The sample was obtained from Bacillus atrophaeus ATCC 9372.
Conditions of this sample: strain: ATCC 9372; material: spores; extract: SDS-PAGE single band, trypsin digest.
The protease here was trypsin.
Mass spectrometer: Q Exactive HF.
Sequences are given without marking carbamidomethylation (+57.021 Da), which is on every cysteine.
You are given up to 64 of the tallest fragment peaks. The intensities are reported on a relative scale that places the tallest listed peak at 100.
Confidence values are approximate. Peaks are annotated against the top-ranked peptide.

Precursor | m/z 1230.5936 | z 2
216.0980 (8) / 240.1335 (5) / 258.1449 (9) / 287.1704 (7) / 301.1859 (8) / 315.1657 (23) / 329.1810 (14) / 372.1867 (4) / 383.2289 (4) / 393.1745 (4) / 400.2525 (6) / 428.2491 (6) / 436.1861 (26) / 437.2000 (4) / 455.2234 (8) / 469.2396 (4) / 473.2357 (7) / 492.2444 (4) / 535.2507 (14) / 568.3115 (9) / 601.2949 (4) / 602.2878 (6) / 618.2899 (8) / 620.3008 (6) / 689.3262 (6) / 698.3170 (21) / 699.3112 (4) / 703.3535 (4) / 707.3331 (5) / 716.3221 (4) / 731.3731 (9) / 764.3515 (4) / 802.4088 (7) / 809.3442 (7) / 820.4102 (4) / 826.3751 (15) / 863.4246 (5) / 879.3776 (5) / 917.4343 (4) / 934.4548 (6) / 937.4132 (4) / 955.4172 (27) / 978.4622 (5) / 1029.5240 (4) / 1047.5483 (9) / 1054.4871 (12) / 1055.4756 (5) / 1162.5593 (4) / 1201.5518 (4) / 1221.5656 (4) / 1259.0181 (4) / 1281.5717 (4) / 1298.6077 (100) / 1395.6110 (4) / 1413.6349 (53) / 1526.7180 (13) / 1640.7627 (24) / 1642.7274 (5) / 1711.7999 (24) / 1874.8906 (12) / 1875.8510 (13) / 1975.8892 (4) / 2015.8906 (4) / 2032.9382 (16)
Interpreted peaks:
- 436.1861: y3
- 535.2507: y4
- 698.3170: y5
- 826.3751: y6
- 955.4172: y7
- 1054.4871: y8
- 1201.5518: y9
- 1298.6077: y10
- 1413.6349: y11
- 1526.7180: y12
- 1640.7627: y13
- 1711.7999: y14
- 1975.8892: y16
- 2032.9382: y17
- 258.1449: b3
- 329.1810: b4
- 428.2491: b5
- 820.4102: b9
- 934.4548: b10
- 1047.5483: b11
- 1162.5593: b12
- 809.3442: y6-NH3
- 937.4132: y7-H2O
- 1281.5717: y10-NH3
- 1395.6110: y11-H2O
- 2015.8906: y17-NH3
- 240.1335: b3-H2O
- 568.3115: b7-H2O
- 731.3731: b8-H2O
- 802.4088: b9-H2O
- 917.4343: b10-NH3
- 1029.5240: b11-H2O
- 301.1859: a4
- 400.2525: a5
- 216.0980: internal-SGA
- 315.1657: internal-SGAV
- 393.1745: internal-GTYA
- 473.2357: internal-IDPF
- 601.2949: internal-PFVEQ
ID: ISGAVGTYANIDPFVEQYVCEK
Confidence: 99%
PTMs: only the fixed ones | Elemental formula: C110H166N26O36S | Backbone bonds with an ion: 16 of 21 | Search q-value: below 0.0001 | Protein: Adenylosuccinate lyase (BATR1942_00745, A0ABM5LTJ1) | Precursor neutral mass: 2459.173 Da